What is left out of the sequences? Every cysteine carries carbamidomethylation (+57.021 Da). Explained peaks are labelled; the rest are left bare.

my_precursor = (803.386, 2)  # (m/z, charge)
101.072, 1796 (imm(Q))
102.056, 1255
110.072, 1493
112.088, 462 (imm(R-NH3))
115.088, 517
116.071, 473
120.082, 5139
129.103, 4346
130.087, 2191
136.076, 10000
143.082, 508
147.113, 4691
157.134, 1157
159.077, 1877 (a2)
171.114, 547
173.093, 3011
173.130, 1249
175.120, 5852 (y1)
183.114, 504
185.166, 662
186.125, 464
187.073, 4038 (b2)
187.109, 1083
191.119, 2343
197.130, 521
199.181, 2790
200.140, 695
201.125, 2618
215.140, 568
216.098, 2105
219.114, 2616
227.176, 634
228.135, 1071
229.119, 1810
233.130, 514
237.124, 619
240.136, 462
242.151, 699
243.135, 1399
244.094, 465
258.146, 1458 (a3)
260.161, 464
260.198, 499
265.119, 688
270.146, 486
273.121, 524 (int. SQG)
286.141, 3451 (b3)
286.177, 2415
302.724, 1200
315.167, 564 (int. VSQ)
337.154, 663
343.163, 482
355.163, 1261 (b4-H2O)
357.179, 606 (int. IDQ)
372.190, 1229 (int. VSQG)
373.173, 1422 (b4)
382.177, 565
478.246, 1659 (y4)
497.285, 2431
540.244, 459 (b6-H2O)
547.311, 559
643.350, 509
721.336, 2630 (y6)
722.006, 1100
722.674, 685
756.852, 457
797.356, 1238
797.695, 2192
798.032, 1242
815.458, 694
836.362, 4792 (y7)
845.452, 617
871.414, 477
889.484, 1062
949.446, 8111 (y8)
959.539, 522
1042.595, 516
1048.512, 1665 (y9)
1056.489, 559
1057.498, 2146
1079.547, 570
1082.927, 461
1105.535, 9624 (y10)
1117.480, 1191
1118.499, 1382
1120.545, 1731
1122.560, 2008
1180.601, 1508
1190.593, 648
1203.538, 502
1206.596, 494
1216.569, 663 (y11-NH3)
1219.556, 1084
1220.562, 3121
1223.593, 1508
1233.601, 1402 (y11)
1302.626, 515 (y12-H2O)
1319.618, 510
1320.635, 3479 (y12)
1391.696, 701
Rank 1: DAVSQGVIDQDMATR (firm)
Modifications: none | Elemental formula: C64H108N20O26S | Bonds covered: 10 of 14 | Observed mass: 1604.757 Da | Residues whose order the peaks leave open: D1-A2, Q10-D11, M12-T14

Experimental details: The specimen is from Homo sapiens. Recorded for this sample: material: saliva; clinical group: healthy. Fragment ions were generated by HCD.